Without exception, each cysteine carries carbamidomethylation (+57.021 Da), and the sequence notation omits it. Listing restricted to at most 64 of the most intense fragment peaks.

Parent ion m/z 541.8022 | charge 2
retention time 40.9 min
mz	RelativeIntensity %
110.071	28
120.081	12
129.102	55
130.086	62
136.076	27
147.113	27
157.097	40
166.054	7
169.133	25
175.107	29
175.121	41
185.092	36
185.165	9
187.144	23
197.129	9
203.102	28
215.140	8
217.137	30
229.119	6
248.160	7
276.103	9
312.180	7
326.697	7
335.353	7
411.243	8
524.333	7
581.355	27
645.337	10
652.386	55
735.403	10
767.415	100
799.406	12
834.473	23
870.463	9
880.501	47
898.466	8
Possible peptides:
* TTIDAGLVHR, very strong, 99%
Modifications: none
Molecular formula: C46H79N15O15
Calculated mass: 1081.5880 Da
Mass error: +1.7 ppm
Matched intensity: 55%
Backbone bonds with an ion: 8 of 9
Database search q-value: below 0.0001
Organism: Solanum lycopersicum
Observed mass: 1081.590 Da
Stretches of unproven order: none
Annotation: 767.42 y(7); 652.39 y(6); 880.50 y(8); 175.12 y(1); 185.09 b(2)-H2O; 175.11 a(2); 203.10 b(2); 110.07 imm(H); 581.36 y(5); 187.14 internal TI-CO; 197.13 internal TI-H2O; 411.24 y(3); 215.14 internal TI; 524.33 y(4); 312.18 y(2); 326.70 y(6) 2+; 229.12 internal ID

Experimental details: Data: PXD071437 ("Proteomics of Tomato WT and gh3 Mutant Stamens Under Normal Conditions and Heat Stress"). Origin (species): Solanum lycopersicum. Protease for the digest: trypsin. MS used: Q Exactive.